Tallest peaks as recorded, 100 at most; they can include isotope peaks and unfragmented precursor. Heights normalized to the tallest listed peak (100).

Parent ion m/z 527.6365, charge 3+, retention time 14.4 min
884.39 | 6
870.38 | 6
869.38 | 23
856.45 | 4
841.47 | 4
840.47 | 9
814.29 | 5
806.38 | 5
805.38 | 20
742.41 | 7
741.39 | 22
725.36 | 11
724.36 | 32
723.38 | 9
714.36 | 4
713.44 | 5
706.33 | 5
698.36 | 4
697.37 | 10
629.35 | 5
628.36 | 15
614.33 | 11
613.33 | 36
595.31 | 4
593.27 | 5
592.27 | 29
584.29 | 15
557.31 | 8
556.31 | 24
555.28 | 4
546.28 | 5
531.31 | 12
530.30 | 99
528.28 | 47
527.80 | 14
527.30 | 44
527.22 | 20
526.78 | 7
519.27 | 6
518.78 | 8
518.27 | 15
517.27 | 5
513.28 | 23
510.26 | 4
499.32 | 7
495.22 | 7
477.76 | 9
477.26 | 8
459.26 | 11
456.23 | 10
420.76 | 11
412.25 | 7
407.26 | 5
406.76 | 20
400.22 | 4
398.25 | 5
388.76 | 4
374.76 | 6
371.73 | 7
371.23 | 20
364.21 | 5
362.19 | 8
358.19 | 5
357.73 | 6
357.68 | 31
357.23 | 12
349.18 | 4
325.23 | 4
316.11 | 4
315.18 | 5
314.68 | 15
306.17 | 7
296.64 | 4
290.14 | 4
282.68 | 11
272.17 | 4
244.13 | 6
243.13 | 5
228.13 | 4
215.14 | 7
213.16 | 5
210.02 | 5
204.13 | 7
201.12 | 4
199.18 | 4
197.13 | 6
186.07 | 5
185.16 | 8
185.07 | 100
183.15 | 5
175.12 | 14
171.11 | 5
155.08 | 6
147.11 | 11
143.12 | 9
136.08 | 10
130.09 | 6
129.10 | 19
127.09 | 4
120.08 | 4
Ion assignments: y1-H2O 129.10, y1-NH3 130.09, y1 147.11, y2 204.13, b5-NH3^2+ 306.17, b5^2+ 314.68, b5^2+ M+1 315.18, y8-H2O^2+ 362.19, b6^2+ 371.23, b6^2+ M+1 371.73, b7-NH3^2+ 412.25, b7^2+ 420.76, y5 459.26, y6 556.31, y6 M+1 557.31, y7 613.33, y7 M+1 614.33, b5 628.36, y8-H2O 723.38, y8-NH3 724.36, y8-NH3 M+1 725.36, y8 741.39
Possible peptides:
- KRPVM(ox)IVQGPPGTGK [0.99]
Molecular formula: C69H121N21O19S
Theoretical neutral mass: 1579.8868 Da
Error: +0.5 ppm
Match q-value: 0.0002
Order not shown by the fragments: K1-M5, P11-T13

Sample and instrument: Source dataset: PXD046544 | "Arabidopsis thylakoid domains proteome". The sample under study is from Arabidopsis thaliana. Experimental condition: strain: Col-0; genotype: wild type; material: thylakoid stroma lamellae fraction. The protease here was trypsin. Recorded with HCD fragmentation (instrument: Q Exactive).